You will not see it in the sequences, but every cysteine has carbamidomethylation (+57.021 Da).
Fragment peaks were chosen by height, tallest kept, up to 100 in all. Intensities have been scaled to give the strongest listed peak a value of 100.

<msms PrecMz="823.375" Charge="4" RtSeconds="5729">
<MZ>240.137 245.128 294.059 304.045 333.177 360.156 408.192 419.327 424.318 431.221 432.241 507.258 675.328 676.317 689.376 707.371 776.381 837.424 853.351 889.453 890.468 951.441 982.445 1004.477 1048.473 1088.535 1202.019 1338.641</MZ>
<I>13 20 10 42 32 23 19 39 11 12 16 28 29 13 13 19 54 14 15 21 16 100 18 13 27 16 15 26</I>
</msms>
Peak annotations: 245.13 = internal-PF | 333.18 = y3 | 360.16 = internal-DPF | 408.19 = b3 | 432.24 = y4 | 507.26 = b4 | 675.33 = y6 | 689.38 = b6-H2O | 707.37 = b6 | 776.38 = y7 | 889.45 = y8 | 951.44 = b8 | 982.45 = y17-NH3++ | 1048.47 = y18++ | 1338.64 = y12
Sequences that fit:
1) YPFVSIEDPFDQDDFHSYAQLTNEVGEK (prob. 90%)
Monoisotopic mass: 3289.4728 Da; Bond coverage: 11 of 27; Organism: Toxoplasma gondii; Neutral mass: 3289.471 Da; Residues whose order the peaks leave open: Y1-F3, S5-I6, E7-D8, P9-F10, D11-H16, S17-Q20, N23-E24, G26-K28

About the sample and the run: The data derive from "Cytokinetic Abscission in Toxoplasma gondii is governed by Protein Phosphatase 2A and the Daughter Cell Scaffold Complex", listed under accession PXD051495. Source species: Toxoplasma gondii. Proteolysis was carried out with trypsin. Mass spectrometer: Q Exactive HF.